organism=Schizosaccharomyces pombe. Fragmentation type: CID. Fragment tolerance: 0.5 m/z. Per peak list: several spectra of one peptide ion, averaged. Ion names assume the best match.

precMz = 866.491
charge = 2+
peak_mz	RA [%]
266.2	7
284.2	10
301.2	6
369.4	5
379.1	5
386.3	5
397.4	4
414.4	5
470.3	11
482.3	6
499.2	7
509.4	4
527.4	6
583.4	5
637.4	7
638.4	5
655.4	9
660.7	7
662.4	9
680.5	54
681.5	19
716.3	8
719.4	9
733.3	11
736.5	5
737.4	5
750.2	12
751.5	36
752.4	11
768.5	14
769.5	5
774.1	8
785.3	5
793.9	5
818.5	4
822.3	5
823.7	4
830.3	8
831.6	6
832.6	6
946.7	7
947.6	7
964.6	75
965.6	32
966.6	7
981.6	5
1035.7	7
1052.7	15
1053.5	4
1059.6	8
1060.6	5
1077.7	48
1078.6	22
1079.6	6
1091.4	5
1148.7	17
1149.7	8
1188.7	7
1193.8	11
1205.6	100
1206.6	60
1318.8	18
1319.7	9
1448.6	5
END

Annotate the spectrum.
284.2 y2, 470.3 y4, 583.4 y5, 680.5 y6, 751.5 y7, 964.6 y9, 1077.7 y10, 1148.7 y11, 1205.6 y12, 1318.8 y13, 774.1 y15 2+, 301.2 b3, 527.4 b5, 655.4 b7, 768.5 b8, 981.6 b10, 1052.7 b11, 1149.7 b12, 266.2 y2-H2O, 662.4 y6-H2O, 946.7 y9-H2O, 1059.6 y10-H2O, 1188.7 y12-NH3, 509.4 b5-H2O, 637.4 b7-H2O, 1035.7 b11-NH3, 386.3 a4, 681.5 y6 M+1, 752.4 y7 M+1, 769.5 b8 M+1, 965.6 y9 M+1, 1053.5 b11 M+1, 1078.6 y10 M+1, 1206.6 y12 M+1, 1319.7 y13 M+1

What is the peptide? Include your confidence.
GQDLIGALVNAPLSVHK
Reliability: confident, 98%

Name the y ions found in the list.
y2, y4, y5, y6, y7, y9, y10, y11, y12, y13 and y15.

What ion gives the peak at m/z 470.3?
For m/z 470.3, the assignment is y4: the last 4 residues (SVHK), charge 1+.